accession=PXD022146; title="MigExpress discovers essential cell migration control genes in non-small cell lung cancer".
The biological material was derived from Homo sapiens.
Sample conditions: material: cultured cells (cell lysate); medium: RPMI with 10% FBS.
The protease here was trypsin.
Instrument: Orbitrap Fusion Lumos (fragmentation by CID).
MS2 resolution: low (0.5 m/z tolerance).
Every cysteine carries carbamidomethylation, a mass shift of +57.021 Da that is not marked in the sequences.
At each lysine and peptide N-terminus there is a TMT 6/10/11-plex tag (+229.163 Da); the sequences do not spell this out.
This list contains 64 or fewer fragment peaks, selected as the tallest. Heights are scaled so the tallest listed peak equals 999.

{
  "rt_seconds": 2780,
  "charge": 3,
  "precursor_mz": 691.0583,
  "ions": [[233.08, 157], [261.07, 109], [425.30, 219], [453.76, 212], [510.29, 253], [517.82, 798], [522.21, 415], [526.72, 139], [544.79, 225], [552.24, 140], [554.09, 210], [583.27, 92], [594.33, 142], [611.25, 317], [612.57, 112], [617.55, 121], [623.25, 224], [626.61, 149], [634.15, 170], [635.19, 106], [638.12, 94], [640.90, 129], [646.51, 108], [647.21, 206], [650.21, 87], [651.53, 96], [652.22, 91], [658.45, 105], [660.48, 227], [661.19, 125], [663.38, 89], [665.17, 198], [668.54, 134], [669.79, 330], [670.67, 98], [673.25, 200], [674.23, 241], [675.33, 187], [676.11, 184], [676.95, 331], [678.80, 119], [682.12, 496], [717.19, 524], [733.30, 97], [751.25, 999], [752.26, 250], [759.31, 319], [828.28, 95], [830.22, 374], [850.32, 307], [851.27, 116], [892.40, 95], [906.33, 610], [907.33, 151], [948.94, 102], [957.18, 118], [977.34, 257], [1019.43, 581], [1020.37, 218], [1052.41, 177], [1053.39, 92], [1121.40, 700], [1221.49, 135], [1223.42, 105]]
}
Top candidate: LTDSLFLW[Oxidation]VGATPHLR
Assignment confidence: probable
Formula: C94[13C]4H152N23[15N]O25
Theoretical neutral mass: 2070.1465 Da
Precursor mass error: +3.2 ppm
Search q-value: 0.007
Protein: Proteasome assembly chaperone 4 (PSMG4, Q5JS54)
Protein positions: 33-48
Organism: Homo sapiens
Measured neutral mass: 2070.153 Da
Explained peaks: y4 (522.21); y9²⁺ (526.72); y10²⁺ (583.27); b8²⁺ (611.25); y5 (623.25); b9²⁺ (661.19); y7-H2O (733.30); y7 (751.25); y7 M+1 (752.26); b5 (759.31); y8 (850.32); y8 M+1 (851.27); b14²⁺ (892.40); b6 (906.33); b6 M+1 (907.33); b15²⁺ (948.94); b7 (1019.43); b7 M+1 (1020.37); y9 (1052.41); y9 M+1 (1053.39); b8 (1221.49)